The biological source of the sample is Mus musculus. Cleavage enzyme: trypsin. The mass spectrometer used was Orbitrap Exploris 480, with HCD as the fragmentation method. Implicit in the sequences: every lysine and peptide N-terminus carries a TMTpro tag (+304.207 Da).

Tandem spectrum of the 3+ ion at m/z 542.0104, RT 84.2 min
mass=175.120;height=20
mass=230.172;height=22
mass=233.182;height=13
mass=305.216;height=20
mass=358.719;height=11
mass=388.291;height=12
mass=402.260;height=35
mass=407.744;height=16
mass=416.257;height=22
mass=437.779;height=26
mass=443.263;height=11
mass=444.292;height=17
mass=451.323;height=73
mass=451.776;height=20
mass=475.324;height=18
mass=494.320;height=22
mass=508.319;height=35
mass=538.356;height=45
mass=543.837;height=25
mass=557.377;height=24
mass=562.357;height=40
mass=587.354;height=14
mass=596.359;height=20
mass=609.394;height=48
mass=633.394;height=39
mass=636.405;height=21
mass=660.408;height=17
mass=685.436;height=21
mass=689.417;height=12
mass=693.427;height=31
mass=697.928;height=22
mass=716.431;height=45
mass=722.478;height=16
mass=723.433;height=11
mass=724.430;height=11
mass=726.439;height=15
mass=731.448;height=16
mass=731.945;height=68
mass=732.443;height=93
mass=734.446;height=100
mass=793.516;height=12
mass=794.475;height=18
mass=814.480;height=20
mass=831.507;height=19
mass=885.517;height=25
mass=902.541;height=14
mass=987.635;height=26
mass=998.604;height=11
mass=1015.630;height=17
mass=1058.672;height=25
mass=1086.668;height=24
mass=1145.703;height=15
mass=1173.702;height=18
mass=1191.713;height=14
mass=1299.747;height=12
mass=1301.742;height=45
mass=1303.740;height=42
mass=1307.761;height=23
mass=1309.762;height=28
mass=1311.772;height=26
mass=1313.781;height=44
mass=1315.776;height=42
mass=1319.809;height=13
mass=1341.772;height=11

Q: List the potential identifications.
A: RLQEALASK
Estimated probability: 0.99
Alternative assignments: none

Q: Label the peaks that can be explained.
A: cleaved tag (305.216); b4-17(2+) (407.744); b4(2+) (416.257); b5-17(2+) (443.263); y1 (451.323); b5(2+) (451.776); b6(2+) (508.319); y2 (538.356); b7(2+) (543.837); b2-17 (557.377); b8(2+) (587.354); y3 (609.394); b3-17 (685.436); y4 (722.478); y5 (793.516); b4-17 (814.480); b4 (831.507); b5-17 (885.517); b5 (902.541); a6 (987.635); b6-17 (998.604); b6 (1015.630); a7 (1058.672); b7 (1086.668); y8-18 (1145.703); b8 (1173.702)
Probably co-isolated: GLSATVTGGQK (3+), giving b2 (475.324); b3 (562.357); b4 (633.394); y3 (636.405); y4 (693.427); b5 (734.446); y5 (794.475)